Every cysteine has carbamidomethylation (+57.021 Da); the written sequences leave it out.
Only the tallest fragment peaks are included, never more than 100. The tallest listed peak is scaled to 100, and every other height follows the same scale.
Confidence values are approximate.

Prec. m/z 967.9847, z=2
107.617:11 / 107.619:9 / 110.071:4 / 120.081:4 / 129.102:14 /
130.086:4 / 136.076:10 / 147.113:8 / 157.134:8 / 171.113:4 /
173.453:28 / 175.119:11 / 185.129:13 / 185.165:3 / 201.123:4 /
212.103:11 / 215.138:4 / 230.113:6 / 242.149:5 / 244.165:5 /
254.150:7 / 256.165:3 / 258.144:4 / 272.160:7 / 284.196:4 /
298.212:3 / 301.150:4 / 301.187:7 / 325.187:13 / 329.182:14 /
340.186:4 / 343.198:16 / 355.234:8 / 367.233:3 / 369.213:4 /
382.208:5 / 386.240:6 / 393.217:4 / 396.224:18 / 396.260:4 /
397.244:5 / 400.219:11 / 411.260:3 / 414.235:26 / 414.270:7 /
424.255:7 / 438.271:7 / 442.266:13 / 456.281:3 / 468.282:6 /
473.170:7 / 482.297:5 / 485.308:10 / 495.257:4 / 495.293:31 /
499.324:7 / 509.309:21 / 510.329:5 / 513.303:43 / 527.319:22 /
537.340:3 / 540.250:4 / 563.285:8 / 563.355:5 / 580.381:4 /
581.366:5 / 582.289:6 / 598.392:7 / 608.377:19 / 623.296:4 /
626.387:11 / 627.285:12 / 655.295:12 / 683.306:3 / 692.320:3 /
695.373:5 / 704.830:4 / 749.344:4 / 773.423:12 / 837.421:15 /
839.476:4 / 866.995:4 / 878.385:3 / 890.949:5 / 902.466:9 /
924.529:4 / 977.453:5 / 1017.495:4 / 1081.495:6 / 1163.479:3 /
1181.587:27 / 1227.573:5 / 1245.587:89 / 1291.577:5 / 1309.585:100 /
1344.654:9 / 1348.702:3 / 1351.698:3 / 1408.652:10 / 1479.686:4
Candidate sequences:
  IAIGTAVPMDEPISM(ox)M(ox)VK: very strong
Modifications: oxidation on M15 and oxidation on M16; Chemical formula: C83H143N19O27S3; Calculated mass: 1933.9563 Da; Error: -0.7 ppm; Matched intensity: 55%; Cleavages seen: 12 of 17; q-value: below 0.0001; Protein's organism: Sulfurospirillum multivorans; Order not shown by the fragments: I1-A2, P8-M9, D10-E11, P12-I13, M16-V17
Fragment ions:
129.102  y1-H2O
130.086  y1-NH3
147.113  y1
157.134  a2
185.129  b2
212.103  int(GTA-H2O)
230.113  int(GTA)
242.149  int(AIG)
254.150  int(IGT-H2O)
272.160  int(IGT)
298.212  b3
329.182  int(GTAV)
340.186  int(EPI)
343.198  int(AIGT)
355.234  b4
369.213  int(TAVP)
393.217  y3
438.271  b5-H2O
456.281  b5
473.170  int(PMDE)
499.324  a6
509.309  b6-H2O
527.319  b6
540.250  y4
563.285  y5-CH4SO
598.392  a7
608.377  b7-H2O
623.296  y11-CH4SO^2+
626.387  b7
627.285  y5
655.295  y11^2+
683.306  int(PMDEPI)
704.830  y12^2+
773.423  y7-CH4SO
837.421  y7
902.466  y8-CH4SO
1017.495  y9-CH4SO
1081.495  y9
1245.587  y11-CH4SO
1291.577  y11-H2O
1309.585  y11
1344.654  y12-CH4SO
1408.652  y12
1479.686  y13

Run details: The study's record names Sulfurospirillum multivorans and Sulfurospirillum cavolei NBRC 109482. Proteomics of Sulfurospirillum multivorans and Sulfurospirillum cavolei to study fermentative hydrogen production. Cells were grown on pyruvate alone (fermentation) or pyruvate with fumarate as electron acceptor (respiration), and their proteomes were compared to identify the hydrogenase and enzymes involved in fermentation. Sample conditions: material: cells; extract: crude extract, short SDS gel cleanup. Enzyme: trypsin. The spectra come from Orbitrap Fusion, and fragmentation was by HCD.